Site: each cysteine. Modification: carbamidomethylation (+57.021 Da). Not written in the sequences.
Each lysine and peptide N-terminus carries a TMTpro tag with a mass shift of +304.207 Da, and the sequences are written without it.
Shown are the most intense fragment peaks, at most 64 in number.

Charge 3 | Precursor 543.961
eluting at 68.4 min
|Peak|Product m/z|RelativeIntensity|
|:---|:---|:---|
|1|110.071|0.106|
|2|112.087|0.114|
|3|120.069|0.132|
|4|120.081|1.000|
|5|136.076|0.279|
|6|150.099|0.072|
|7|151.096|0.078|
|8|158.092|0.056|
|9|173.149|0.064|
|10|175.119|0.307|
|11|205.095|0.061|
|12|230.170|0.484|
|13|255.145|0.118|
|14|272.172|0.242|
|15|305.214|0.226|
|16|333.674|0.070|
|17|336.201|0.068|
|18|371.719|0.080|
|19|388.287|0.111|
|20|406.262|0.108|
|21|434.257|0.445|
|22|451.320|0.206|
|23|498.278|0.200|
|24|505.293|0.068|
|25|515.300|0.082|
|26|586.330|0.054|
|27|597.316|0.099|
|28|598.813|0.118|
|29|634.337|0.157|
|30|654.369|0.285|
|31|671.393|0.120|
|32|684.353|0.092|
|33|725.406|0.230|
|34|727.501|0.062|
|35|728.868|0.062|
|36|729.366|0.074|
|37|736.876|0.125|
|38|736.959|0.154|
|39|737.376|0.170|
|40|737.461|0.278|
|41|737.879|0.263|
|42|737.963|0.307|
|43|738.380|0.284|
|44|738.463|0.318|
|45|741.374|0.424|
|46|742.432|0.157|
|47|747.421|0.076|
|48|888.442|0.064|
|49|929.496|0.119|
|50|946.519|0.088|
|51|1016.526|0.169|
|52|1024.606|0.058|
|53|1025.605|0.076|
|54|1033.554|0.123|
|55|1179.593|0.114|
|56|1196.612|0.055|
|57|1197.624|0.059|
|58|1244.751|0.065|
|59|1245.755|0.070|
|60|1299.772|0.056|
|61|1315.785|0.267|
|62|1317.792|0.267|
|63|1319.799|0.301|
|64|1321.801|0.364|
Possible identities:
1) EYSGFAGVSRPR, confident, 99%
Elemental formula: C66[13C]7H113N19[15N]2O21; Bonds covered: 9 of 11; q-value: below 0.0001; Source protein: Bcl-2-associated transcription factor 1 (BCLAF1, Q9NYF8); Protein positions: 785-796; Observed mass: 1628.861 Da
Annotated peaks:
112.09 → imm(R-NH3)
120.08 → imm(F)
136.08 → imm(Y)
158.09 → y1-NH3
175.12 → y1
255.15 → y2-NH3
272.17 → y2
305.21 → intact tag
336.20 → y6++
371.72 → y7++
406.26 → a1
434.26 → b1
498.28 → y4-NH3
515.30 → y4
597.32 → b2
598.81 → y11++
654.37 → y6-NH3
671.39 → y6
684.35 → b3
725.41 → y7-NH3
741.37 → b4
742.43 → y7
888.44 → b5
929.50 → y9-NH3
946.52 → y9
1016.53 → y10-NH3
1033.55 → y10
1179.59 → y11-NH3
1196.61 → y11
1197.62 → y11 iso1

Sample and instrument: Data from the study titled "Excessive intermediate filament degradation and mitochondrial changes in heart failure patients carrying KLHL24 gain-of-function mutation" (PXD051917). Species sampled: Homo sapiens. Enzymatic digestion was performed using trypsin. Which instrument and fragmentation? Orbitrap Exploris 480 and HCD.